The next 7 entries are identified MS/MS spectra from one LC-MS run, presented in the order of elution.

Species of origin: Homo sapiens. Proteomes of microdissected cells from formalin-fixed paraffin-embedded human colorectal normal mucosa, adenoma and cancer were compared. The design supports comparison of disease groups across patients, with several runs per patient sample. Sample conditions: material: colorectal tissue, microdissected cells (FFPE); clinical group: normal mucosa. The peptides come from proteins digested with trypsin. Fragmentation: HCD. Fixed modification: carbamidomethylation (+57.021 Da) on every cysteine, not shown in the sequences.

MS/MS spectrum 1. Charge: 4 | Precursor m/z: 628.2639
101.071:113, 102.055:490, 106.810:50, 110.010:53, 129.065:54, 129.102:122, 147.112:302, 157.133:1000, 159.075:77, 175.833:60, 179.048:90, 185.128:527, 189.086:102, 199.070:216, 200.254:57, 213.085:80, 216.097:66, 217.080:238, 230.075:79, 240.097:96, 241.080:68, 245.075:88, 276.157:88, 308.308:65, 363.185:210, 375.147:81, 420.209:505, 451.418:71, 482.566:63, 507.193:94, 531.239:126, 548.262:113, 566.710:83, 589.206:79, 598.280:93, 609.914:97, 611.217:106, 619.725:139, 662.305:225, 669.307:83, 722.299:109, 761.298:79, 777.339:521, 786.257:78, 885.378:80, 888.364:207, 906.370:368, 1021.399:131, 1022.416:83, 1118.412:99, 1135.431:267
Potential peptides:
#1 ALTSADGASEEQSQNDEDNQGSEK, strong
Precursor error: -2.4 ppm
Order not shown by the fragments: A1-L2, T3-Q14
Peak annotations: y_1 +K (147.112), y_2 +E (276.157), y_3 +S (363.185), y_4 +G (420.209), y_5 +Q (548.262), y_6 +N (662.305), y_7 +D (777.339), y_8 +E (906.370), y_9 +D (1021.399), y_10 +N (1135.431), b_2 +AL (185.128), y_1-H2O (129.102), y_5-NH3 (531.239), y_8-H2O (888.364), y_10-NH3 (1118.412), b_7-H2O (598.280), b_8-H2O (669.307), b_10-H2O (885.378), a_2 (157.133), internal-GA (129.065), internal-SA (159.075), internal-TS (189.086), internal-SE-H2O (199.070), internal-QS (216.097), internal-SE (217.080), internal-ND (230.075), internal-DE (245.075), internal-TSAD (375.147), imm(Q) (101.071), imm(E) (102.055)

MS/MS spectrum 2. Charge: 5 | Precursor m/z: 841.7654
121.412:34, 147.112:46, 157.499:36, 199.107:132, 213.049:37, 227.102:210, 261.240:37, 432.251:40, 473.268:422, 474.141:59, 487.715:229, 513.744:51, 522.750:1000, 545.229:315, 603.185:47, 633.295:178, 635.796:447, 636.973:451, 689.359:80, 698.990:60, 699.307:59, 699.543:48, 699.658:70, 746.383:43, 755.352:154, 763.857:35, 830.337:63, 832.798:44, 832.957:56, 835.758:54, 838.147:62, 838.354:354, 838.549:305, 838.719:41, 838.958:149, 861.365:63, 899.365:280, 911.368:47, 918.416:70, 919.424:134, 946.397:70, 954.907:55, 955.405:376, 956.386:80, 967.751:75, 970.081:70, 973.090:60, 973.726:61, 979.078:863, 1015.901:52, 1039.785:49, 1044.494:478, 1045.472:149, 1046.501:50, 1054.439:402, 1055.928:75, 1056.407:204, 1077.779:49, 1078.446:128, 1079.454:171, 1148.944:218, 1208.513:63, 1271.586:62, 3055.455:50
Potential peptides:
#1 (+42.01)-SSDRQRSDDESPSTSSGSSDADQRDPAAPEPEEQEERK, strong
Precursor error: -0.6 ppm
Order not shown by the fragments: S1-D8, E10-G17, S19-D20, A21-D22, Q23-D25, P26-A27, P29-E30, P31-E33, Q34-E35, E36-R37
Peak annotations: y_1 +K (147.112), y_3 +ER (432.251), y_5 +QE (689.359), y_8 +PEE (1044.494), y_8²⁺ (522.750), y_10²⁺ +PE (635.796), y_13²⁺ +PAA (755.352), y_16³⁺ +QRD (636.973), y_18³⁺ +AD (698.990), y_30³⁺ (1077.779), b_8²⁺ (487.715), b_9²⁺ +D (545.229), b_17²⁺ (911.368), b_18²⁺ +S (954.907), b_20²⁺ +SD (1055.928), b_22²⁺ +AD (1148.944), b_25³⁺ +QRD (899.365), b_27³⁺ +PA (955.405), b_28³⁺ +A (979.078), b_30³⁺ +PE (1054.439), y_8-H2O²⁺ (513.744), b_15-H2O²⁺ (830.337), b_18-NH3²⁺ (946.397), p-H2O⁵⁺ (838.147), p-NH3⁵⁺ (838.354), internal-PE-CO (199.107), internal-PE (227.102), p-NH3⁵⁺ 13C (838.549)

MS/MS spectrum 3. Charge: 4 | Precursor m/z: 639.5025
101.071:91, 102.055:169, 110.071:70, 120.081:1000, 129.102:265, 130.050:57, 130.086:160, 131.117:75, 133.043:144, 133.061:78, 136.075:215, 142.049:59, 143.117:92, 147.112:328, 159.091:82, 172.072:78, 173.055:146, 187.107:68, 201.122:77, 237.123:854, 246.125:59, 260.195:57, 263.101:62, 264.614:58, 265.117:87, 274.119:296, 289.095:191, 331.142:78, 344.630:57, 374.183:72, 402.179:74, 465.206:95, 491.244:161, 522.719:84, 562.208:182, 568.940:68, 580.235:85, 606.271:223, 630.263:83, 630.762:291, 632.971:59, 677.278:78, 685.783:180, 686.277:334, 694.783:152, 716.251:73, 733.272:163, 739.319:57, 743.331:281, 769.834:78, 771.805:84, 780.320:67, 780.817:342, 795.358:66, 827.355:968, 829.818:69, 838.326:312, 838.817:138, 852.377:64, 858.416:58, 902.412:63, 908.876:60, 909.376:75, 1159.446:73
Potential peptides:
#1 LCGACGNFDGDQTN(+0.98)DWHDSQEK, strong
Precursor error: +1.9 ppm
Order not shown by the fragments: L1-C2, G6-N7, G10-D11, S19-E21
Peak annotations: y_1 +K (147.112), y_4 +SQE (491.244), y_4²⁺ (246.125), y_5 +D (606.271), y_6 +H (743.331), y_7²⁺ +W (465.206), y_8²⁺ +D (522.719), y_9 +N(+0.98) (1159.446), y_9²⁺ (580.235), y_10²⁺ +T (630.762), y_11²⁺ +Q (694.783), y_13²⁺ +GD (780.817), y_14²⁺ +D (838.326), b_2 +LC (274.119), b_3 +G (331.142), b_4 +A (402.179), b_5 +C (562.208), b_7 +GN (733.272), y_1-H2O (129.102), y_1-NH3 (130.086), y_4-H2O²⁺ (237.123), y_11-H2O²⁺ (685.783), y_11-NH3²⁺ (686.277), y_13-H2O²⁺ (771.805), y_14-NH3²⁺ (829.818), b_7-NH3 (716.251), a_4 (374.183), internal-GN (172.072), internal-DG (173.055), internal-FD (263.101), internal-CGA (289.095), imm(Q) (101.071), imm(E) (102.055), imm(H) (110.071), imm(F) (120.081), imm(C(cam)) (133.043), imm(W) (159.091)

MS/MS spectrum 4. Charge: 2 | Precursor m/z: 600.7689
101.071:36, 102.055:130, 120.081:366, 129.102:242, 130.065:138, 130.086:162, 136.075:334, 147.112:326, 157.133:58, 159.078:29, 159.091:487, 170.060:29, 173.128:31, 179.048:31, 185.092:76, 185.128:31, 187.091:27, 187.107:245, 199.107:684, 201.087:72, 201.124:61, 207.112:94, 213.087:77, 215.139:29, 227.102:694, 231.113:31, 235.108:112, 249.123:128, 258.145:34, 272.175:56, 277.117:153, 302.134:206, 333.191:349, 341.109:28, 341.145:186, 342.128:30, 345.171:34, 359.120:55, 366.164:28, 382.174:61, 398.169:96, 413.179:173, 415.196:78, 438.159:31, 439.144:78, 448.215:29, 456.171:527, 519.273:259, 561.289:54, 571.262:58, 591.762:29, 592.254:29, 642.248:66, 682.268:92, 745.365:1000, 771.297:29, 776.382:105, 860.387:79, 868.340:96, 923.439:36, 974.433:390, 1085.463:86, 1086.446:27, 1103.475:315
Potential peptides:
#1 PENDPEWWK, very strong
Precursor error: -1.2 ppm
Order not shown by the fragments: P5-E6
Peak annotations: y_1 +K (147.112), y_2 +W (333.191), y_3 +W (519.273), y_5 +PE (745.365), y_6 +D (860.387), y_7 +N (974.433), y_8 +E (1103.475), b_2 +PE (227.102), b_3 +N (341.145), b_4 +D (456.171), b_6 +PE (682.268), b_7 +W (868.340), y_1-H2O (129.102), y_1-NH3 (130.086), y_8-H2O (1085.463), y_8-NH3 (1086.446), b_4-H2O (438.159), b_4-NH3 (439.144), a_2 (199.107), p-H2O²⁺ (591.762), p-NH3²⁺ (592.254), internal-DP-CO (185.092), internal-DP (213.087), internal-END-H2O (341.109), internal-DPE (342.128), internal-END (359.120), internal-PEW (413.179), imm(E) (102.055), imm(W) (159.091)

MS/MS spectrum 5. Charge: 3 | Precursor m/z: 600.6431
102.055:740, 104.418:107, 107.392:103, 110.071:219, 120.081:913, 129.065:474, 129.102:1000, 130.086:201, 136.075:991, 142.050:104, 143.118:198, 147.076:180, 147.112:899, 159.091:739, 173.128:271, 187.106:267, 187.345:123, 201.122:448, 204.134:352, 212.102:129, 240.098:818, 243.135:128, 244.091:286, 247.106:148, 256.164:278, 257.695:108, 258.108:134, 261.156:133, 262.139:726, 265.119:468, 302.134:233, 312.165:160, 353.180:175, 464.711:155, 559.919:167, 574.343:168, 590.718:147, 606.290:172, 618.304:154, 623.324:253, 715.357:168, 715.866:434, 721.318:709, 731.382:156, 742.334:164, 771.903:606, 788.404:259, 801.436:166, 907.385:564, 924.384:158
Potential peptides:
#1 EQLNRIEEGLDQIN(+0.98)K, strong
#2 EQLNRIEEGLDQ(+0.98)INK, very weak
Localization is not certain.
Precursor error: +0.8 ppm
Order not shown by the fragments: E1-Q2, N4-E8, D11-I13
Peak annotations (best match): y_1 +K (147.112), y_2 +N(+0.98) (262.139), y_5 +DQI (618.304), y_6 +L (731.382), y_7 +G (788.404), y_12²⁺ (715.357), y_13²⁺ +L (771.903), b_2 +EQ (258.108), y_1-H2O (129.102), y_1-NH3 (130.086), b_2-H2O (240.098), b_3-H2O (353.180), b_5-H2O (623.324), b_5-H2O²⁺ (312.165), a_1 (102.055)

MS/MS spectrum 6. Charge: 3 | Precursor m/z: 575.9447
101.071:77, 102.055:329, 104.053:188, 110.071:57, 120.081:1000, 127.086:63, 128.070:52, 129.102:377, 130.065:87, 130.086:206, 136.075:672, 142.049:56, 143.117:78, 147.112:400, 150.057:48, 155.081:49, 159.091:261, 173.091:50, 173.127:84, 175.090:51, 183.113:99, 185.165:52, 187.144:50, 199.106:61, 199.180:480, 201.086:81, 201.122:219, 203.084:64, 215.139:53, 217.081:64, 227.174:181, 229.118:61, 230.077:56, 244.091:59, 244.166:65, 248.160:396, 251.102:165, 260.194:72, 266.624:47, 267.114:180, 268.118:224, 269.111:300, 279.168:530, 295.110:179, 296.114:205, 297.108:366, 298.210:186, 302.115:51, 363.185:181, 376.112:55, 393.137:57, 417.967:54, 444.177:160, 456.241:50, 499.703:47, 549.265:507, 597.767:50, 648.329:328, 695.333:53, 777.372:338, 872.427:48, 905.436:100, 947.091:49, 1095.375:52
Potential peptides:
#1 LIAMYNDGAEVWDTK, very strong
Precursor error: +2.5 ppm
Order not shown by the fragments: M4-D7, G8-A9
Peak annotations: y_1 +K (147.112), y_2 +T (248.160), y_3 +D (363.185), y_4 +W (549.265), y_5 +V (648.329), y_6 +E (777.372), y_8 +GA (905.436), b_2 +LI (227.174), b_3 +A (298.210), y_1-H2O (129.102), y_1-NH3 (130.086), y_3-H2O²⁺ (173.091), y_4-NH3²⁺ (266.624), a_2 (199.180), internal-AM-CO (175.090), internal-AE (201.086), internal-EV-CO (201.122), internal-AM (203.084), internal-DT (217.081), internal-EV (229.118), internal-ND (230.077), internal-DGA (244.091), internal-MY-CO (267.114), internal-MY (295.110), internal-YND (393.137), imm(E) (102.055), imm(M) (104.053), imm(Y) (136.075), imm(W) (159.091)

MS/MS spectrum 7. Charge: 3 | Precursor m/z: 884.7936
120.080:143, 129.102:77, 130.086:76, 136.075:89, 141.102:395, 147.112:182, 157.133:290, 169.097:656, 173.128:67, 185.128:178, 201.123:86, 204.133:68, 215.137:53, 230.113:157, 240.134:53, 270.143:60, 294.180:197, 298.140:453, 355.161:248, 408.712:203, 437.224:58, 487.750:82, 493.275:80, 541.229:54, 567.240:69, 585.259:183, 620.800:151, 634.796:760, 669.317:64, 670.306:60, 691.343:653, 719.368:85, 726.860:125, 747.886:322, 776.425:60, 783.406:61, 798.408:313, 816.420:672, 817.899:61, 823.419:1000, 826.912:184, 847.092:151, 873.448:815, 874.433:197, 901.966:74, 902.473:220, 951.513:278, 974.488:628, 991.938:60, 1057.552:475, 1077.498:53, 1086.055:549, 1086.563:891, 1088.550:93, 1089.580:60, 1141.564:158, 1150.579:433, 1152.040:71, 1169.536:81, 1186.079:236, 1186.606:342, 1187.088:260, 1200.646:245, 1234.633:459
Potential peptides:
#1 IAPAEGPDVSERMVIITGPPEAQFK, very strong
Precursor error: -1.5 ppm
Order not shown by the fragments: P7-D8, S10-V14, P20-E21, A22-Q23
Peak annotations: y_1 +K (147.112), y_2 +F (294.180), y_4 +AQ (493.275), y_6 +PE (719.368), y_7 +P (816.420), y_7²⁺ (408.712), y_8 +G (873.448), y_8²⁺ (437.224), y_9 +T (974.488), y_9²⁺ (487.750), y_11 +II (1200.646), y_16²⁺ (901.966), y_17²⁺ +V (951.513), y_19²⁺ +PD (1057.552), y_20²⁺ +G (1086.055), y_21²⁺ +E (1150.579), y_22²⁺ +A (1186.079), y_23²⁺ +P (1234.633), y_23³⁺ (823.419), y_24³⁺ +A (847.092), b_2 +IA (185.128), b_14²⁺ (726.860), b_15²⁺ +I (783.406), y_1-H2O (129.102), y_1-NH3 (130.086), y_7-H2O (798.408), y_21-H2O²⁺ (1141.564), a_2 (157.133), internal-AP-CO (141.102), internal-AP (169.097), internal-IT (215.137), internal-APA (240.134), internal-PAE (298.140), internal-PAEG (355.161), internal-PAEGPD (567.240), imm(F) (120.080), y_20²⁺ 13C (1086.563)